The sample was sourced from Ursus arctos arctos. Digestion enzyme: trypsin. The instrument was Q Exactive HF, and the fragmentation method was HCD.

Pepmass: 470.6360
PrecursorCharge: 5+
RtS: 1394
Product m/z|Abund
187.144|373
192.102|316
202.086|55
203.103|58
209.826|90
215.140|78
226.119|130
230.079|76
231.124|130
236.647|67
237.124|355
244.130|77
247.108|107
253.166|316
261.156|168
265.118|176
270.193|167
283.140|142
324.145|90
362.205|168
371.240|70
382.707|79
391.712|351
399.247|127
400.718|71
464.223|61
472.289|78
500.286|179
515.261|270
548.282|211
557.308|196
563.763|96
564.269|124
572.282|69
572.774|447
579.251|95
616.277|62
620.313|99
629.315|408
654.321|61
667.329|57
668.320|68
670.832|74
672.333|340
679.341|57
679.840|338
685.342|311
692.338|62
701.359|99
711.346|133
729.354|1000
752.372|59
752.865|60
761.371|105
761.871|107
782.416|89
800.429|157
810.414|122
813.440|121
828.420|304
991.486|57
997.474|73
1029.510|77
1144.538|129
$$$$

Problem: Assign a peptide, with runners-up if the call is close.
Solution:
1. LRTEGDGVYTLN[Deamidated]SEKHWTNK [99%]

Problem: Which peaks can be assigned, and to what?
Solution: {"187.144": "int. TL-CO", "215.140": "int. TL", "230.079": "int. GDG", "237.124": "int. YT-CO", "244.130": "y2-NH3+", "247.108": "int. YT-H2O", "253.166": "b2-NH3+", "261.156": "y2+", "265.118": "int. YT", "270.193": "b2+", "324.145": "int. HW", "362.205": "y3+", "371.240": "b3+", "472.289": "a4+", "500.286": "b4+", "515.261": "y8++", "548.282": "y4+", "557.308": "b5+", "563.763": "y9-H2O++", "564.269": "y9-H2O++ M+1", "572.774": "y9++", "620.313": "y10-H2O++", "629.315": "y10++", "654.321": "b6-H2O+", "667.329": "y5-H2O+", "668.320": "y5-NH3+", "670.832": "y11-H2O++", "672.333": "b6+", "679.840": "y11++", "685.342": "y5+", "701.359": "a7+", "711.346": "b7-H2O+", "729.354": "b7+", "752.372": "y12-H2O++", "752.865": "y12-NH3++", "761.371": "y12++", "761.871": "y12++ M+1", "800.429": "a8+", "810.414": "b8-H2O+", "813.440": "y6+", "828.420": "b8+", "991.486": "b9+", "1029.510": "y8+", "1144.538": "y9+"}

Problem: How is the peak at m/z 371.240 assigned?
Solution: The ion b3+ accounts for m/z 371.240: the first 3 residues (LRT), charge 1+.

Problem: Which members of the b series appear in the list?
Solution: b2, b3, b4, b5, b6, b7, b8 and b9.

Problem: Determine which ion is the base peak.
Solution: You are looking at b7+ at m/z 729.354, which corresponds to the first 7 residues (LRTEGDG), charge 1+.

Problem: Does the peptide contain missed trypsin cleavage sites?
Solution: 2, located after R2 and K15.